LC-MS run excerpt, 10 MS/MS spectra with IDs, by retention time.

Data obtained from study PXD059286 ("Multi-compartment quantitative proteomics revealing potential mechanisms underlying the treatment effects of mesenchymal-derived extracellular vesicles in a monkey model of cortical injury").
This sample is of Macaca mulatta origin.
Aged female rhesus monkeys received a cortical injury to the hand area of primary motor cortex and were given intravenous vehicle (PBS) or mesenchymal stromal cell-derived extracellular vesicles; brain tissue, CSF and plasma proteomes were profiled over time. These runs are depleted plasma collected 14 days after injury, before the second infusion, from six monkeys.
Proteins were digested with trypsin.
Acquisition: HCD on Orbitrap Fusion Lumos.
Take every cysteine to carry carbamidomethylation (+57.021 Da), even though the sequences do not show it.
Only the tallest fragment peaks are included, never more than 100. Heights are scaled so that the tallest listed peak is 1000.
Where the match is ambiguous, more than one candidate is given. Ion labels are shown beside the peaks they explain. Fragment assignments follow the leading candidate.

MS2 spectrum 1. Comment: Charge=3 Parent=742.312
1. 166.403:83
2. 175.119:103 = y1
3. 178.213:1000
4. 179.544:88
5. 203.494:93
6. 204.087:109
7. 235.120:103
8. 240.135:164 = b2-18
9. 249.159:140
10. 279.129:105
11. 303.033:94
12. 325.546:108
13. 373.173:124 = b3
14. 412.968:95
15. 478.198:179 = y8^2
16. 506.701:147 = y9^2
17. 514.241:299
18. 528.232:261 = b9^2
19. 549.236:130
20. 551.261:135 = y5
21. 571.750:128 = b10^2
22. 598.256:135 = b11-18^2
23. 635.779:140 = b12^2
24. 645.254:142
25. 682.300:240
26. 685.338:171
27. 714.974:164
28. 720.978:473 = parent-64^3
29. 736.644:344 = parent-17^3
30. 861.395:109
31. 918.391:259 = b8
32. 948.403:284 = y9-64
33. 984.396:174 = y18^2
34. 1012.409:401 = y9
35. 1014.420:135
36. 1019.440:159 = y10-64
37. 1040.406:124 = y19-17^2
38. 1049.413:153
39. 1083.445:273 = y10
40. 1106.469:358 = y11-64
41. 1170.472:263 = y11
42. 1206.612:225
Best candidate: KEDSCQLGHSAGPCM[+15.9949]GMTSR
How sure: highly likely
Other contenders: -
Mods: oxidation on M15
Theoretical neutral mass: 2223.9129 Da

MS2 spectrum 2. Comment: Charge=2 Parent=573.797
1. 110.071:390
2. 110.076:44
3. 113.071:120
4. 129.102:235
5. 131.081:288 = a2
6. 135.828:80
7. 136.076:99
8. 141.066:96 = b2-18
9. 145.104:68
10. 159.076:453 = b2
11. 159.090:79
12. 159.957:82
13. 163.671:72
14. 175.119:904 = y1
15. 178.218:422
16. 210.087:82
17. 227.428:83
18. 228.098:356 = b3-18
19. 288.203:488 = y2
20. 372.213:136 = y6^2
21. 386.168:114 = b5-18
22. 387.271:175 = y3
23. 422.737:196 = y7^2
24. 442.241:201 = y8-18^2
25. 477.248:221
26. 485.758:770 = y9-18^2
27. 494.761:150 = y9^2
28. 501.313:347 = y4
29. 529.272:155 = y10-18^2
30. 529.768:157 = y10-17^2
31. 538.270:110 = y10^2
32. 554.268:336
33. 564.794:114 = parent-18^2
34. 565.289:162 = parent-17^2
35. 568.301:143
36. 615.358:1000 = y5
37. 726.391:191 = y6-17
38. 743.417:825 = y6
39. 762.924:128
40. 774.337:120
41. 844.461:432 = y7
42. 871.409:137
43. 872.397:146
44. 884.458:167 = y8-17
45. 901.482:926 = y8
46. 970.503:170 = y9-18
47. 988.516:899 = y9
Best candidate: ASSGTQNNVLR
How sure: almost certain
Other contenders: -
Mods: none
Theoretical neutral mass: 1145.5789 Da

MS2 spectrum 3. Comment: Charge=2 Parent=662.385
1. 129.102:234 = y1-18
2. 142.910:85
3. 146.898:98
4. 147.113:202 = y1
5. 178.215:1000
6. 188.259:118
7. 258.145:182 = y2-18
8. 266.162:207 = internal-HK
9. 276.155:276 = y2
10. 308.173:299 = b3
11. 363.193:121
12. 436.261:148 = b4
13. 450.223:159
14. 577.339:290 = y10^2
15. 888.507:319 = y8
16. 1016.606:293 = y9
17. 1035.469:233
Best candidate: AVHKAVLTIDEK
How sure: highly likely
Other contenders: -
Mods: none
Theoretical neutral mass: 1322.7558 Da

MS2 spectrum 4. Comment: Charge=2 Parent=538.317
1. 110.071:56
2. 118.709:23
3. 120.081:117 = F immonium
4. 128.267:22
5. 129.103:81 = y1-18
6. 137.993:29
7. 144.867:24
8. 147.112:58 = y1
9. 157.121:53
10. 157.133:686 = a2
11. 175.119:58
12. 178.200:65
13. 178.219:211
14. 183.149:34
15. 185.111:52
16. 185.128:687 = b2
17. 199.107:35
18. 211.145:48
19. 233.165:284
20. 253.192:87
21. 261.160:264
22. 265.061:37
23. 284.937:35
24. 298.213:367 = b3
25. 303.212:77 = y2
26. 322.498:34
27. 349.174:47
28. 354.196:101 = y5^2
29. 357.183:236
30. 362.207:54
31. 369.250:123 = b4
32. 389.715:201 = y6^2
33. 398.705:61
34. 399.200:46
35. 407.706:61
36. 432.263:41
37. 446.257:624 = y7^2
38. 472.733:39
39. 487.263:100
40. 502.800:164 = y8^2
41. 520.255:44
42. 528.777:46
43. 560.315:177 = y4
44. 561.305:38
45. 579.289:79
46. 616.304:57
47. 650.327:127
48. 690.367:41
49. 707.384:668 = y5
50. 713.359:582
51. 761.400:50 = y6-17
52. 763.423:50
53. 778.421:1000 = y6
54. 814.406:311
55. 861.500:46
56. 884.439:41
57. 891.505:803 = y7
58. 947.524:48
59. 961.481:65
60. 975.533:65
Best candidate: ALLAFQERK
How sure: almost certain
Other contenders: -
Mods: none
Theoretical neutral mass: 1074.6186 Da

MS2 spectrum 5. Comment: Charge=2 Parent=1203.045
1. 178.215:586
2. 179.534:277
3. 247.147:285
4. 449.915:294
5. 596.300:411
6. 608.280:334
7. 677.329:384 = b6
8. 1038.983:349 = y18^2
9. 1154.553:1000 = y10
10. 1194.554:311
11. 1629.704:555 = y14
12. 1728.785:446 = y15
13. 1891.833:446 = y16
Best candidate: VNDGKYVCEADGFWTSSKGER
How sure: highly likely
Other contenders: -
Mods: only the fixed ones
Theoretical neutral mass: 2404.0754 Da

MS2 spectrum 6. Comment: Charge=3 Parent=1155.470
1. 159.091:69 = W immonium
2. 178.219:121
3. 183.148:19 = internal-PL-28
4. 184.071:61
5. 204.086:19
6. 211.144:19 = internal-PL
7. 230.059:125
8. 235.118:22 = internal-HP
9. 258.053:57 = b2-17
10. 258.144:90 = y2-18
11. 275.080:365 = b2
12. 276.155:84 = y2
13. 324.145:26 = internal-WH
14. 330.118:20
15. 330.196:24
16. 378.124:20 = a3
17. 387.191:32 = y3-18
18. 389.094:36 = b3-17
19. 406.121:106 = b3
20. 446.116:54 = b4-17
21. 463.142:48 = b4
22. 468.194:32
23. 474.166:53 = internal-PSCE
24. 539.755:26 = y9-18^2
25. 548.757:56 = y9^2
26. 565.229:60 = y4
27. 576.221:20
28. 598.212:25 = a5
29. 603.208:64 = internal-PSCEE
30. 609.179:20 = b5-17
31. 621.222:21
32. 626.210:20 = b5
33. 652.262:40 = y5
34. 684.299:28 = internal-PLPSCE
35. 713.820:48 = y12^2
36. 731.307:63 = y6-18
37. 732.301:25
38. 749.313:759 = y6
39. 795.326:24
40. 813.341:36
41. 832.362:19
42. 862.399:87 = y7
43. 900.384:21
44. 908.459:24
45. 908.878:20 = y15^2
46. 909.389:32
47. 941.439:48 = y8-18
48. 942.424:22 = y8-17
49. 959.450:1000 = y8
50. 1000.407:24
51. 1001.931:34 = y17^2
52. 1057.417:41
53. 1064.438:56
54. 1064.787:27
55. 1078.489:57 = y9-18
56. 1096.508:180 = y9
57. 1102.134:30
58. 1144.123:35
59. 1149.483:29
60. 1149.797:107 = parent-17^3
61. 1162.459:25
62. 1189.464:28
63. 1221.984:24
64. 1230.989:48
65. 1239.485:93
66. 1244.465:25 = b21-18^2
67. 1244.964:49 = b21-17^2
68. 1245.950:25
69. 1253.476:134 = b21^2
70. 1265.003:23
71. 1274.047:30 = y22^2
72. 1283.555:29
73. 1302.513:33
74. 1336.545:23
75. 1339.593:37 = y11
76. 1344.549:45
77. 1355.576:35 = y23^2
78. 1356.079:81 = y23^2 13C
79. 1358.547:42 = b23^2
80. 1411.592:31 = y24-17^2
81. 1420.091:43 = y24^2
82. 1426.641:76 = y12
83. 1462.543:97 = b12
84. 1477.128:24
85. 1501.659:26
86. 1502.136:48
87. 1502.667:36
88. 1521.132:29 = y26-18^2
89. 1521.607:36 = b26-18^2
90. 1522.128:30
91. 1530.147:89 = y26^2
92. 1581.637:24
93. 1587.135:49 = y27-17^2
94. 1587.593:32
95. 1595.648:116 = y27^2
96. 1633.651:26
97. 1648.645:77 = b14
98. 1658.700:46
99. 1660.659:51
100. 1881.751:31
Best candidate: CNMGYEYSERGDSVCTESGWHPLPSCEEK
How sure: almost certain
Other contenders: -
Mods: only the fixed ones
Theoretical neutral mass: 3463.3850 Da

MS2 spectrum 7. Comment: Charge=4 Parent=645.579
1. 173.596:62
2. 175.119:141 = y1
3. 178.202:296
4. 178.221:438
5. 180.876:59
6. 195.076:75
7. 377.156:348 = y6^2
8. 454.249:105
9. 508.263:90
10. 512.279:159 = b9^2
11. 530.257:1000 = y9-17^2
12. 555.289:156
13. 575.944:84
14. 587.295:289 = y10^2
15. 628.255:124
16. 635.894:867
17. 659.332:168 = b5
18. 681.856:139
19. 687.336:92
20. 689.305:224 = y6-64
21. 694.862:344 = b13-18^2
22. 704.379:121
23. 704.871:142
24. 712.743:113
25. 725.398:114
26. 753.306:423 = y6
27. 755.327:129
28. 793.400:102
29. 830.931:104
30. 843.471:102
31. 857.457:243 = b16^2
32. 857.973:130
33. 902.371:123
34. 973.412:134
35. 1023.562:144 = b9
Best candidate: RDHLHGPPLPQGTPPLLPM[+15.9949]SCSR
How sure: highly likely
Other contenders: -
Mods: oxidation on M19
Theoretical neutral mass: 2578.2897 Da

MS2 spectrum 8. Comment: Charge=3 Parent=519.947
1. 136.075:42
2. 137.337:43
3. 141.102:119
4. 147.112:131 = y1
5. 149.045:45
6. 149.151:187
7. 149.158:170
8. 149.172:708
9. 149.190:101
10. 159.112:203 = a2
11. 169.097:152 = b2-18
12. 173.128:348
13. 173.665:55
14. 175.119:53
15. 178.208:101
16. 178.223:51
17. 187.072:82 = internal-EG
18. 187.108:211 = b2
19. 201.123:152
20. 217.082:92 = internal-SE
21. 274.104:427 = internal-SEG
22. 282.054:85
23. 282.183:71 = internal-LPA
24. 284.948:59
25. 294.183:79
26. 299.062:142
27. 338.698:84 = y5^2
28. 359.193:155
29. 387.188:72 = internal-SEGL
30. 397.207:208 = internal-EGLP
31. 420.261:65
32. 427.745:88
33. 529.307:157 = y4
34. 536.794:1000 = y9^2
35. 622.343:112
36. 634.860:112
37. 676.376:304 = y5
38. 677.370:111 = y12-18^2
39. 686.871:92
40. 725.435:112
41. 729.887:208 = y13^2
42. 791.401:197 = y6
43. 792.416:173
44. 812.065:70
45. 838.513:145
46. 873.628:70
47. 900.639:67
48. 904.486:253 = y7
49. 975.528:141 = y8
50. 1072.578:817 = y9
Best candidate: VSEGLPALDFPREK
How sure: almost certain
Other contenders: -
Mods: none
Theoretical neutral mass: 1556.8199 Da

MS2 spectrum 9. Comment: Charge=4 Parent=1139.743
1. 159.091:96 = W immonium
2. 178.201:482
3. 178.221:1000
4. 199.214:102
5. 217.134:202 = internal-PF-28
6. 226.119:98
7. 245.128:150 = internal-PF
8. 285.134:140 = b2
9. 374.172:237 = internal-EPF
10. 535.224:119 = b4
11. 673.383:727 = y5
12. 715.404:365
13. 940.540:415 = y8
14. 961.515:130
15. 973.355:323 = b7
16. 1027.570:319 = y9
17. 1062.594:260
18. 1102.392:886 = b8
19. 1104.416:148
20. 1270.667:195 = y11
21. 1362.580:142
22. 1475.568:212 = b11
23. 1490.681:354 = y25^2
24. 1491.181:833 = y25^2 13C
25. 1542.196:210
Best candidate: HFSYYCDEPFETPSGSYWDYIHCTQDGWSPAVPCLRK
How sure: highly likely
Other contenders: -
Mods: only the fixed ones
Theoretical neutral mass: 4554.9409 Da

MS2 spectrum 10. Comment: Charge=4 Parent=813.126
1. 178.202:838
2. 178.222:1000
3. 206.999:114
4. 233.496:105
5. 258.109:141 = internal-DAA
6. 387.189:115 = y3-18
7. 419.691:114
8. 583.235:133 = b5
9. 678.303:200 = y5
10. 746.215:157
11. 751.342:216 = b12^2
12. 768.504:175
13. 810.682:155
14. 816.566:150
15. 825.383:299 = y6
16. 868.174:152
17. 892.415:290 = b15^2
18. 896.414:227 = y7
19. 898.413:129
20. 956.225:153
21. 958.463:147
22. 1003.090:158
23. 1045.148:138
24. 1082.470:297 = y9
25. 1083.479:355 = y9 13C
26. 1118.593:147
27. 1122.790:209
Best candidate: DGWHSWPIAHQWPQGPSTVDAAFSWEEK
How sure: highly likely
Other contenders: -
Mods: none
Theoretical neutral mass: 3248.4740 Da